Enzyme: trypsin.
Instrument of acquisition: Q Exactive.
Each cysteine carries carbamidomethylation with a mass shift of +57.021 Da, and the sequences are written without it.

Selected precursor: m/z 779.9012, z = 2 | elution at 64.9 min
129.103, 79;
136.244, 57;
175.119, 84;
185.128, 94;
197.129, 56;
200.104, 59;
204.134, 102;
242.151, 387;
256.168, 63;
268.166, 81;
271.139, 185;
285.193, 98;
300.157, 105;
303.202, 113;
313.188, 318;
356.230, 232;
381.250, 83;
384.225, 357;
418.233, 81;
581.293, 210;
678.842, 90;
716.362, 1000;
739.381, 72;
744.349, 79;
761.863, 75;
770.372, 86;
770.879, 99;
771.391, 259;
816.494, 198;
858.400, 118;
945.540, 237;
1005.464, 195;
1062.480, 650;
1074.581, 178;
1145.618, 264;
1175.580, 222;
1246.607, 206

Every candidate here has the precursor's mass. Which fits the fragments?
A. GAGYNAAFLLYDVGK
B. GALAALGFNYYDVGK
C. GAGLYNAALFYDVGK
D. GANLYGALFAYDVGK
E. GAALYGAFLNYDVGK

B, GALAALGFNYYDVGK.

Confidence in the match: 99%
Peak identities: 129.103 (y(1)-H2O) | 185.128 (int(AL)) | 204.134 (y(2)) | 242.151 (b(3)) | 256.168 (int(ALA)) | 285.193 (y(3)-H2O) | 303.202 (y(3)) | 313.188 (b(4)) | 356.230 (a(5)) | 384.225 (b(5)) | 418.233 (y(4)) | 581.293 (y(5)) | 744.349 (y(6)) | 770.879 (parent-H2O++) | 771.391 (parent-NH3++) | 858.400 (y(7)) | 1005.464 (y(8)) | 1062.480 (y(9)) | 1175.580 (y(10)) | 1246.607 (y(11))